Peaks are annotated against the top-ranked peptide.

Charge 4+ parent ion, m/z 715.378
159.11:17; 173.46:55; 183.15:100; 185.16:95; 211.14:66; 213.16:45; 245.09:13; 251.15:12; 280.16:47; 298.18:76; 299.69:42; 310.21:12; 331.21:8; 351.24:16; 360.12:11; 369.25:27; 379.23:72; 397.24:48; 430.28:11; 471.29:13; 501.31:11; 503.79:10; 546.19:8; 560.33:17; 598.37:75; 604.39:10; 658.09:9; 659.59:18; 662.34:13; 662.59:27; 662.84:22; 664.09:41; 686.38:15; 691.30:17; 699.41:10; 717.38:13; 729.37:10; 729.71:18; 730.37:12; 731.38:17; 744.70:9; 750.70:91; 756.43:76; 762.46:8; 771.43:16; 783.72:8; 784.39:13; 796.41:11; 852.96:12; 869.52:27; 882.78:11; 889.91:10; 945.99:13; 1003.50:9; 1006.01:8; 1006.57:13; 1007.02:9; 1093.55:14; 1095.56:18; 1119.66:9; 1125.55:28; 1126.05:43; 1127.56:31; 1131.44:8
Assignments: y3+ +VGR at 331.21; y4+ +V at 430.28; y5+ +A at 501.31; y6+ +P at 598.37; y6++ at 299.69; y7+ +T at 699.41; y8+ +G at 756.43; y9+ +I at 869.52; y10+ +H at 1006.57; y10++ at 503.79; y11+ +I at 1119.66; y11++ at 560.33; y13++ +HD at 686.38; y15++ +GL at 771.43; y16++ +Y at 852.96; y18++ +GE at 945.99; y19++ +D at 1003.50; y21++ +PM[+15.9949] at 1125.55; y21+++ at 750.70; y22+++ +V at 783.72; y25+++ +PLS at 882.78; y25++++ at 662.34; b2+ +VL at 213.16; b3+ +P at 310.21; y21-CH4SO++ at 1093.55; a2+ at 185.16; internal LP-CO at 183.15; internal LP at 211.14; internal PM[+15.9949] at 245.09; internal LH at 251.15; internal PLS-H2O at 280.16; internal PLS at 298.18; internal PM[+15.9949]D at 360.12; internal PLSV at 397.24; internal PM[+15.9949]DGE at 546.19; y25++++ 13C at 662.59; y25++++ 13C2 at 662.84; y21++ 13C at 1126.05
Candidate: VLPLSVPM[+15.9949]DGEYGLHDIHIGTPAVVGR (prob. 0.50); else VLPLSVPM[+15.9949]DGEYGLHDLHIGTPAVVGR (prob. 0.50)
Precursor neutral mass: 2857.483 Da

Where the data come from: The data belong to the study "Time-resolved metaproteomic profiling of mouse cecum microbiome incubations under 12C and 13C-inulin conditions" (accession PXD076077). Mouse cecal microbial communities were incubated anaerobically in diluted medium with inulin, either unlabeled or uniformly 13C-labeled, to trace substrate assimilation into proteins by proteomic stable isotope probing. Samples were taken over a 24-hour time course (0–24 h) with biological replicates and analysed by label-free metaproteomics. The protein sample was treated with trypsin for digestion. Instrument: Orbitrap Fusion, HCD.